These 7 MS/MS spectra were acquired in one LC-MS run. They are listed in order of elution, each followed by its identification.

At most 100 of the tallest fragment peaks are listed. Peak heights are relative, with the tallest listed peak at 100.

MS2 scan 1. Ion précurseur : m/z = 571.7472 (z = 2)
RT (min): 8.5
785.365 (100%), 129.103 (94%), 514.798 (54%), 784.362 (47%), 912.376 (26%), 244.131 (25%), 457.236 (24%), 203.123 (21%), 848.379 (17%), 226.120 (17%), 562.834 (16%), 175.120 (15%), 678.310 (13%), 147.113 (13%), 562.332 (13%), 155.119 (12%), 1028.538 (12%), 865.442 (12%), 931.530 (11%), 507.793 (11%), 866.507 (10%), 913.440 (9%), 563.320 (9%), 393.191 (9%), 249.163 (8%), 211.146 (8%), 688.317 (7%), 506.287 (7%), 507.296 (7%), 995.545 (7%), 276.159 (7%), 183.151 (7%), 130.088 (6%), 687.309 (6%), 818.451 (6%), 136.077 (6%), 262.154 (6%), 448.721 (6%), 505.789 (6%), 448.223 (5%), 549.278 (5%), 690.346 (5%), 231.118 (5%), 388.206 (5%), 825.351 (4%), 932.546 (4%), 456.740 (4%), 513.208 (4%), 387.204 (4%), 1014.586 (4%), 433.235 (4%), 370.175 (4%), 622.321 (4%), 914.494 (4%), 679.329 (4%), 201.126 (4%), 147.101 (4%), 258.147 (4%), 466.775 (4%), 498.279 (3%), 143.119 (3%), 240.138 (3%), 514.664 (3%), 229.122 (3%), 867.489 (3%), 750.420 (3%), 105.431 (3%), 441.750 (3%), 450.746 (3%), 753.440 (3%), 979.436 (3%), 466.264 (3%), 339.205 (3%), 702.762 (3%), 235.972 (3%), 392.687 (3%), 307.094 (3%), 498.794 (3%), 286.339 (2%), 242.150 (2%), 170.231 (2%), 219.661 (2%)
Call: VMSM(ox)ETGESR
Assignment confidence: good, 90%
Runners-up: none
PTMs: oxidation on M4
Molecular formula: C43H75N13O19S2
Calculated monoisotopic mass: 1141.4744 Da
Precursor error: +4.8 ppm
Intensity explained: 15%
Protein: Uncharacterized protein (C3Y92_04395, A0A4V0YQJ5)
Precursor neutral mass: 1141.480 Da
Peak annotations:
m/z 912.376: y8+
m/z 203.123: a2+
m/z 848.379: y8-CH4SO+
m/z 175.120: y1+
m/z 678.310: y6+
m/z 262.154: y2+
m/z 448.223: y4+
m/z 549.278: y5+
m/z 231.118: b2+
m/z 825.351: y7+
m/z 513.208: y9-H2O++

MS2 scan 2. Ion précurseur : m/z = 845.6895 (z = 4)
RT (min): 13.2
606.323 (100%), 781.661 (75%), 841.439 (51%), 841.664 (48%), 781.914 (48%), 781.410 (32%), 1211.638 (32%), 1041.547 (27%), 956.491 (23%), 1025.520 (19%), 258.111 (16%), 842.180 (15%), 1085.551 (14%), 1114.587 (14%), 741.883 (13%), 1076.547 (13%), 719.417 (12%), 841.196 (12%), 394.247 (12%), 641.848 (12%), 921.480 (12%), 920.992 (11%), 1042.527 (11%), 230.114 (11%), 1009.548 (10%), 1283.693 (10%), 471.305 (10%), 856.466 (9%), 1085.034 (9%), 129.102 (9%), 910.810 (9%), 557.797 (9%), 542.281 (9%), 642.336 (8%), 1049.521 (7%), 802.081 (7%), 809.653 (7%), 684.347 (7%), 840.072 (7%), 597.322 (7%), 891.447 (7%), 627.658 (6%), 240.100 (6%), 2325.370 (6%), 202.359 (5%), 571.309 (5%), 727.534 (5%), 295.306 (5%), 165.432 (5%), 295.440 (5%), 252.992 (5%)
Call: QEPPAKPVEPEKPDAANVAEAPPSDESKPARK
Assignment confidence: good, 90%
Runners-up: none
PTMs: none
Molecular formula: C146H235N41O51
Calculated monoisotopic mass: 3378.7056 Da
Precursor error: +6.9 ppm
Intensity explained: 67%
Protein: Clp protease ClpC (C3Y92_06035, A0A4P6HI48)
Precursor neutral mass: 3378.729 Da
Peak annotations:
m/z 606.323: y11++
m/z 781.661: y30++++ iso1
m/z 841.439: parent-NH3++++
m/z 781.914: y30++++ iso2
m/z 781.410: y30++++
m/z 1211.638: y11+
m/z 1041.547: y30+++
m/z 1025.520: y20++
m/z 258.111: b2+
m/z 1114.587: y10+
m/z 741.883: y14++
m/z 1076.547: b21-NH3++
m/z 841.196: parent-H2O++++
m/z 394.247: int PPAK
m/z 641.848: y12++
m/z 230.114: a2+
m/z 471.305: y4+
m/z 1085.034: b21++
m/z 129.102: y1-H2O+
m/z 557.797: y10++
m/z 1049.521: b20++
m/z 802.081: y23+++
m/z 597.322: y11-H2O++
m/z 891.447: b17-NH3++
m/z 240.100: b2-H2O+

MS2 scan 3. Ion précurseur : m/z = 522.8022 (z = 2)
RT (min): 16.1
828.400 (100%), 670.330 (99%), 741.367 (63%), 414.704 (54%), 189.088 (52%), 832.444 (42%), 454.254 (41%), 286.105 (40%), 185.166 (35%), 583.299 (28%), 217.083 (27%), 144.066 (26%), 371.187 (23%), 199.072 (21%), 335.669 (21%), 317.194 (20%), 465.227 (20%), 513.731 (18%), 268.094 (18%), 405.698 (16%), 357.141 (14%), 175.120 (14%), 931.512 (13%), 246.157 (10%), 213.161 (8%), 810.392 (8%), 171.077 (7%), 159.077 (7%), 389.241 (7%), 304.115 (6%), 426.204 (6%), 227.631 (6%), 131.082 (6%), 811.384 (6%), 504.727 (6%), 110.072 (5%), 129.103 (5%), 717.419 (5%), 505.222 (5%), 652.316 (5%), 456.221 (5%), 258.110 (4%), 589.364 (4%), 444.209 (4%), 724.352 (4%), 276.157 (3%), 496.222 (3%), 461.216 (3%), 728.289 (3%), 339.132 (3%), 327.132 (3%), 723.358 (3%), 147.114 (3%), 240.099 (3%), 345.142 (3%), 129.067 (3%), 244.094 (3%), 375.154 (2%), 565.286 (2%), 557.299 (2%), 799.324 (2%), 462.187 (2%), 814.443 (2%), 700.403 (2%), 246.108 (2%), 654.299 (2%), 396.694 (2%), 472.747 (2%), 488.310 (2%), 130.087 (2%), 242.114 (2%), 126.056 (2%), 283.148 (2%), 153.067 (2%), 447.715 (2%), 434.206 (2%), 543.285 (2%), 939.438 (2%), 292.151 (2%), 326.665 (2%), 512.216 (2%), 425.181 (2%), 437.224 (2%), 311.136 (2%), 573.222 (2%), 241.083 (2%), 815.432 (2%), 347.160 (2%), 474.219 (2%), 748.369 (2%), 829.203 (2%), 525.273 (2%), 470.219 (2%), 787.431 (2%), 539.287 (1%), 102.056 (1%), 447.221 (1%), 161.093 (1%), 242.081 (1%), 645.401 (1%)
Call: IVDQTVIEK
Assignment confidence: good, 90%
Runners-up: none
PTMs: none
Molecular formula: C46H81N11O16
Calculated monoisotopic mass: 1043.5863 Da
Precursor error: +3.4 ppm
Intensity explained: 13%
Protein: Efflux RND transporter periplasmic adaptor subunit (C3Y92_12865, A0A4P6I2K8)
Precursor neutral mass: 1043.590 Da
Peak annotations:
m/z 832.444: y7+
m/z 185.166: a2+
m/z 931.512: y8+
m/z 213.161: b2+
m/z 389.241: y3+
m/z 129.103: y1-H2O+
m/z 717.419: y6+
m/z 589.364: y5+
m/z 276.157: y2+
m/z 147.114: y1+
m/z 557.299: b5+
m/z 814.443: y7-H2O+
m/z 488.310: y4+
m/z 130.087: y1-NH3+
m/z 539.287: b5-H2O+
m/z 102.056: E immonium

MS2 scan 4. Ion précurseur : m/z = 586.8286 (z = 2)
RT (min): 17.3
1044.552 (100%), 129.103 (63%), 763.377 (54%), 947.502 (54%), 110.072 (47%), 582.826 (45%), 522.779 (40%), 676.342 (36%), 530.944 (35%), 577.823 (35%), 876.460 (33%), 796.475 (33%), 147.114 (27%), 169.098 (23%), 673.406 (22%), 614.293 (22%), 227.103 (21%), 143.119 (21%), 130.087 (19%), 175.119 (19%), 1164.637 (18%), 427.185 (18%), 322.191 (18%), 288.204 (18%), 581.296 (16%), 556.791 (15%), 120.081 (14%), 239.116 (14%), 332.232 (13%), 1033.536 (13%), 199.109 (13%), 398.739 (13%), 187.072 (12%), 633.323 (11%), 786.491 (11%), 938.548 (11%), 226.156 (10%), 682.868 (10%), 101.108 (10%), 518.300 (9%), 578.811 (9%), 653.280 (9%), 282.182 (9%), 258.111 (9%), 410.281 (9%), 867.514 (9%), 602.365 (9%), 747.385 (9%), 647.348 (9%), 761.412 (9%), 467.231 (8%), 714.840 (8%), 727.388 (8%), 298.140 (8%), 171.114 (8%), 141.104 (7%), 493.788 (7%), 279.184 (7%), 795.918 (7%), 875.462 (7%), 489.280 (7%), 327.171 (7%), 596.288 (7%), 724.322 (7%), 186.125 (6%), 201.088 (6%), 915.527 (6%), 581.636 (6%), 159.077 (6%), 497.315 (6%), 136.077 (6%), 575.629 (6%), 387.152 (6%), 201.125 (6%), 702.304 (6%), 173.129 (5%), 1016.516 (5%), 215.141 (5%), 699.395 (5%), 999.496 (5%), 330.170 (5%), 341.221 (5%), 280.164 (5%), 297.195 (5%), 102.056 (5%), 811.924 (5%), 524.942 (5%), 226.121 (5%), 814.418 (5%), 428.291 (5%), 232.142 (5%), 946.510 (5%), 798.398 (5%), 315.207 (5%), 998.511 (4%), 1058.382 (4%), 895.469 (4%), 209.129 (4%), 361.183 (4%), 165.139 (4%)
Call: KPALSPQEFR
Assignment confidence: firm, 99%
Runners-up: none
PTMs: none
Molecular formula: C53H85N15O15
Calculated monoisotopic mass: 1171.6350 Da
Precursor error: +6.6 ppm
Intensity explained: 34%
Protein: Protein RecA (recA, A0A4P6HGW3)
Precursor neutral mass: 1171.643 Da
Peak annotations:
m/z 1044.552: y9+
m/z 763.377: y6+
m/z 947.502: y8+
m/z 522.779: y9++
m/z 676.342: y5+
m/z 577.823: parent-H2O++
m/z 876.460: y7+
m/z 175.119: y1+
m/z 322.191: y2+
m/z 120.081: F immonium
m/z 226.156: b2+
m/z 101.108: a1+
m/z 282.182: int PAL
m/z 410.281: b4+
m/z 279.184: b3-H2O+
m/z 497.315: b5+
m/z 280.164: b3-NH3+
m/z 297.195: b3+
m/z 102.056: E immonium
m/z 209.129: b2-NH3+
Likely also present: GLPEAEPEAAPERVPAK, charge 3, m/z 587.65; its peaks: y1+ 147.114, b2+ 171.114, y7+ 796.475, y8+ 867.514, y9+ 938.548, y11+ 1164.637

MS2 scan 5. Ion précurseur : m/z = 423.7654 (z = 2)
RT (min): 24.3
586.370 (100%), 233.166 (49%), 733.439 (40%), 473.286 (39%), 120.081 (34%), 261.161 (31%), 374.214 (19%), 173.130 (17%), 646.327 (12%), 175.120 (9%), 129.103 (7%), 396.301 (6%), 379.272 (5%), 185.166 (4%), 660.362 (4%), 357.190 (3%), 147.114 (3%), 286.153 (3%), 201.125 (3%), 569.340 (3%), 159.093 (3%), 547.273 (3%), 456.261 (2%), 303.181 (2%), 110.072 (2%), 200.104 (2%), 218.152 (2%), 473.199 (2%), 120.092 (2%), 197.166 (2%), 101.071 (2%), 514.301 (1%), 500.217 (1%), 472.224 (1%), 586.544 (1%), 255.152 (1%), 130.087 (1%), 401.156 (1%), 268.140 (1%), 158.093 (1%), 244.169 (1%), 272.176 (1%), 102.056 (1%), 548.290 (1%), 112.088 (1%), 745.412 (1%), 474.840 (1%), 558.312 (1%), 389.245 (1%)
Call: IFLVAQR
Assignment confidence: firm, 99%
Runners-up: none
PTMs: none
Molecular formula: C40H67N11O9
Calculated monoisotopic mass: 845.5123 Da
Precursor error: +4.6 ppm
Intensity explained: 78%
Protein: Lon protease (lon, A0A4P6HRY7)
Precursor neutral mass: 845.516 Da
Peak annotations:
m/z 586.370: y5+
m/z 233.166: a2+
m/z 733.439: y6+
m/z 473.286: y4+
m/z 120.081: F immonium
m/z 261.161: b2+
m/z 374.214: y3+
m/z 175.120: y1+
m/z 357.190: y3-NH3+
m/z 286.153: y2-NH3+
m/z 569.340: y5-NH3+
m/z 456.261: y4-NH3+
m/z 303.181: y2+
m/z 200.104: int AQ
m/z 101.071: Q immonium
m/z 158.093: y1-NH3+
m/z 112.088: R-NH3 immonium

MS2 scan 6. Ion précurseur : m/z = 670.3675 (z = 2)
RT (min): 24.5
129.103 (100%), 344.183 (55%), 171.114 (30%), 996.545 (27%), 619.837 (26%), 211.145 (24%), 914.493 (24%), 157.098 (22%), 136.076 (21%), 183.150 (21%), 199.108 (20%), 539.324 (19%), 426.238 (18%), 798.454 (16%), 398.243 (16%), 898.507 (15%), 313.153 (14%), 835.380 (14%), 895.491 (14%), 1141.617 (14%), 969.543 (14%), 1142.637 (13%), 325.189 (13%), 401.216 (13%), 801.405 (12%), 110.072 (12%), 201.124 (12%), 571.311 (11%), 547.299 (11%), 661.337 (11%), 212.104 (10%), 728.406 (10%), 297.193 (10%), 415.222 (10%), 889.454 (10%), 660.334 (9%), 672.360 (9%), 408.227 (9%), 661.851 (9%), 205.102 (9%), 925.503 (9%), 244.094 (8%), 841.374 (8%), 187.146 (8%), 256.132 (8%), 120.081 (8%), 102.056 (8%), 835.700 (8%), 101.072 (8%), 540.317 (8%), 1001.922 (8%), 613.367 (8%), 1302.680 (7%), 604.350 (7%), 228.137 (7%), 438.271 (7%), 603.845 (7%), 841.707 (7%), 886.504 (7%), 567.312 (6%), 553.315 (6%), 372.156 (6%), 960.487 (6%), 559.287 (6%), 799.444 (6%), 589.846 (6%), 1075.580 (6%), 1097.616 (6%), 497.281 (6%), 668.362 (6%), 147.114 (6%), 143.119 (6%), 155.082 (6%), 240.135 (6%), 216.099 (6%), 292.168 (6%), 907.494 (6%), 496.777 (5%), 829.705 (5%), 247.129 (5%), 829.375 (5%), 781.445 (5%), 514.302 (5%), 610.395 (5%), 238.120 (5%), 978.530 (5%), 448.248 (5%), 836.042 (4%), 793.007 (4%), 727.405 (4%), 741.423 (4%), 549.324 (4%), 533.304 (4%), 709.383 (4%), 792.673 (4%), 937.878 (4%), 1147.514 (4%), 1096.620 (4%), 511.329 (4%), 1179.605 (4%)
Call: NEPLLITGPGGSGK
Assignment confidence: good, 90%
Runners-up: none
PTMs: none
Molecular formula: C58H98N16O20
Calculated monoisotopic mass: 1338.7143 Da
Precursor error: +4.6 ppm
Intensity explained: 20%
Protein: Recombinase RecA (C3Y92_15825, A0A4P6HT58)
Precursor neutral mass: 1338.720 Da
Peak annotations:
m/z 129.103: y1-H2O+
m/z 539.324: a5+
m/z 313.153: a3+
m/z 660.334: y8+
m/z 661.851: parent-NH3++
m/z 244.094: b2+
m/z 102.056: E immonium
m/z 540.317: y12-NH3++
m/z 604.350: y13-H2O++
m/z 886.504: y10+
m/z 567.312: b5+
m/z 559.287: y7+
m/z 147.114: y1+
m/z 216.099: a2+
m/z 781.445: b7+

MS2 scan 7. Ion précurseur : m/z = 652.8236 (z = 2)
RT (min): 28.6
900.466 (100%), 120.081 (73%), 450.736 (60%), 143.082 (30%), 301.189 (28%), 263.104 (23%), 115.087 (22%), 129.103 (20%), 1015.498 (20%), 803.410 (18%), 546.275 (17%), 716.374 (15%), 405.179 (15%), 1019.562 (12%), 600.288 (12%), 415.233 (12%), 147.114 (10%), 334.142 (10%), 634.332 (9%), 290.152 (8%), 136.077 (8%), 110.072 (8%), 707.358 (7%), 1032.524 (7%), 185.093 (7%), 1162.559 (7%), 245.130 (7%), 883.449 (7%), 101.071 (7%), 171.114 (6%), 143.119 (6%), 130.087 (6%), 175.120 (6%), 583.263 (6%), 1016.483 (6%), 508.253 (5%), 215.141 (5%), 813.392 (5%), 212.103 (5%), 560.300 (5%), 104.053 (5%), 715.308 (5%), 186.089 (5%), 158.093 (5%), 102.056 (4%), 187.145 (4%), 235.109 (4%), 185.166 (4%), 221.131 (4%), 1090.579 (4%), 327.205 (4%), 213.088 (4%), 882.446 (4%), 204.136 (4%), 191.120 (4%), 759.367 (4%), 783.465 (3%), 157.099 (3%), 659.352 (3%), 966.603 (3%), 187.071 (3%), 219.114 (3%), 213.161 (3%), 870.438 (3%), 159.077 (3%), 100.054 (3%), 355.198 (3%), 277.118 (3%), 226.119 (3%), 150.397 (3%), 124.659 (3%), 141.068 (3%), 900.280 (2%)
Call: AAFDPSGIMNPGK
Assignment confidence: firm, 99%
Runners-up: none
PTMs: none
Molecular formula: C57H89N15O18S
Calculated monoisotopic mass: 1303.6231 Da
Precursor error: +7.3 ppm
Intensity explained: 77%
Protein: FAD/FMN-containing dehydrogenase (C3Y92_16720, A0A4P6HTL0)
Precursor neutral mass: 1303.633 Da
Peak annotations:
m/z 900.466: y9+
m/z 120.081: F immonium
m/z 450.736: y9++
m/z 143.082: b2+
m/z 301.189: y3+
m/z 263.104: int FD
m/z 115.087: a2+
m/z 129.103: y1-H2O+
m/z 1015.498: y10+
m/z 803.410: y8+
m/z 546.275: y5+
m/z 716.374: y7+
m/z 405.179: b4+
m/z 600.288: int PSGIMN
m/z 415.233: y4+
m/z 147.114: y1+
m/z 334.142: int AFD
m/z 290.152: b3+
m/z 185.093: int PS
m/z 1162.559: y11+
m/z 883.449: y9-NH3+
m/z 171.114: int GI
m/z 143.119: int GI-CO
m/z 130.087: y1-NH3+
m/z 508.253: y10++
m/z 212.103: int NP
m/z 104.053: M immonium
m/z 235.109: int FD-CO
m/z 213.088: int DP
m/z 882.446: y9-H2O+
m/z 204.136: y2+
m/z 191.120: int AF-CO
m/z 759.367: b8+
m/z 157.099: int PS-CO
m/z 659.352: y6+
m/z 219.114: int AF
m/z 355.198: int PSGI

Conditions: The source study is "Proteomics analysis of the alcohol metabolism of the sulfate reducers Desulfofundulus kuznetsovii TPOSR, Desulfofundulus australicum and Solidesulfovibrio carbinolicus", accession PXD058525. Sample conditions: material: cells; genotype: wild type; treatment: electron donor: methanol; dose: 20 mM; medium: sulfate basal medium with cobalt and vitamin B12; time: mid-exponential phase. Peptides were produced with trypsin as the protease. MS instrument: Orbitrap Exploris 480 | fragmentation: HCD.